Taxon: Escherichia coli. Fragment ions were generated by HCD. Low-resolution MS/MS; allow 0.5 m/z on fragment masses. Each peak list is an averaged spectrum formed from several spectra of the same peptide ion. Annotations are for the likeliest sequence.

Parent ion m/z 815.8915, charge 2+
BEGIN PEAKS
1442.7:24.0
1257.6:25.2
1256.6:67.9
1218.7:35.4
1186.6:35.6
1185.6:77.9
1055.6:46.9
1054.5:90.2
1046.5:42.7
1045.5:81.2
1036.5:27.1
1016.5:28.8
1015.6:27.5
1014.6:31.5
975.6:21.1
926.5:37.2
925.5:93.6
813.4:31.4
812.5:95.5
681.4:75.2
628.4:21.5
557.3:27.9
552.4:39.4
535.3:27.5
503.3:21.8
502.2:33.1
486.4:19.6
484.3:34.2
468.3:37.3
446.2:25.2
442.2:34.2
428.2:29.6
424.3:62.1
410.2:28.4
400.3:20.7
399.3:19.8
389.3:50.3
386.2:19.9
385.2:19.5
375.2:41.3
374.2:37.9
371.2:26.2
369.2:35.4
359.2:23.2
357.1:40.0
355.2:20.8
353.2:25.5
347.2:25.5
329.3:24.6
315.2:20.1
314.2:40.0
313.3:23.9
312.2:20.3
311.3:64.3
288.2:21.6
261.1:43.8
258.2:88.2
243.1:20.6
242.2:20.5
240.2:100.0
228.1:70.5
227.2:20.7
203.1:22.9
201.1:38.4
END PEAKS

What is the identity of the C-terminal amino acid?
Lysine (K).

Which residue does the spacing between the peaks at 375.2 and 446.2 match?
The separation is 71.0, consistent with alanine (A) at residue mass 71.0.

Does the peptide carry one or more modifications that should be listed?
Yes, namely a heavy SILAC label on L12.

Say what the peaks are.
{"b3-H2O": 228.1, "y3-NH3": 288.2, "a4": 347.2, "b4-H2O": 357.1, "b4": 375.2, "y4": 424.3, "b5-H2O": 428.2, "b5": 446.2, "y5-NH3": 535.3, "y5": 552.4, "y6": 681.4, "y7": 812.5, "y7 iso1": 813.4, "y8": 925.5, "y8 iso1": 926.5, "y9-H2O": 1036.5, "y9": 1054.5, "y9 iso1": 1055.6, "y10": 1185.6, "y10 iso1": 1186.6, "y11": 1256.6, "y11 iso1": 1257.6, "y13": 1442.7}

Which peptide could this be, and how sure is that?
1. STGEAMELMEQL[Label:13C(6)]ASK, 99%

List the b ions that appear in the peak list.
b4 and b5.

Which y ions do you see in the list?
y4, y5, y6, y7, y8, y9, y10, y11 and y13.

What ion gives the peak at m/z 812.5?
What appears at m/z 812.5 is y7, namely the last 7 residues (MEQLASK), charge 1+.